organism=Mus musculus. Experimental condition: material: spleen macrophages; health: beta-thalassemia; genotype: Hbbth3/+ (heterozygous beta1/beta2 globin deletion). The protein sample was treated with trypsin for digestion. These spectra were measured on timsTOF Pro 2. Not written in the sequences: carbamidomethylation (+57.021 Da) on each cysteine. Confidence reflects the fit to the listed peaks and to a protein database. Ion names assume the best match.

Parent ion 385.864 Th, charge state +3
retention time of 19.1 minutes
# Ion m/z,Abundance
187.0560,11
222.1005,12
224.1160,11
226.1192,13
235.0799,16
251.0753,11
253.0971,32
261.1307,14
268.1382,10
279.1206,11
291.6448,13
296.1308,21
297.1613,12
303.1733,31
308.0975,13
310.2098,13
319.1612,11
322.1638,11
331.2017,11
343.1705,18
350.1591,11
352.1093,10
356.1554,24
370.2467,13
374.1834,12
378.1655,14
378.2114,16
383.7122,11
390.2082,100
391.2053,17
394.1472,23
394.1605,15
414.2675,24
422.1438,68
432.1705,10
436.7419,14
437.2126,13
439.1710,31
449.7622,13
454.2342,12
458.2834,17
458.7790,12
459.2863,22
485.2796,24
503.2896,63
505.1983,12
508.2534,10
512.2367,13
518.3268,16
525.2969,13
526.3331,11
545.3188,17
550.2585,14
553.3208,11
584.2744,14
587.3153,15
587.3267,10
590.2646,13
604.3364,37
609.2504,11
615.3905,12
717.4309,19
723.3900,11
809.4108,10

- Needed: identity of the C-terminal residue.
  Arginine, R.

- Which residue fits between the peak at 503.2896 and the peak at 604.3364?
  The distance between the peaks is 101.0468, which fits the residue mass of threonine (T), 101.0477.

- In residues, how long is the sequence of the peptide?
  The peptide is 9 residues long.

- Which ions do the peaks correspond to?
  303.1733 = y2; 390.2082 = y3; 439.1710 = b3; 485.2796 = y4-H2O; 503.2896 = y4; 587.3153 = y5-NH3; 604.3364 = y5; 717.4309 = y6

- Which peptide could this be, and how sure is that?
  WDHLTLSQR [99%]

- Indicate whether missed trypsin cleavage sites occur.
  Missed cleavages: none.

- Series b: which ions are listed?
  b3.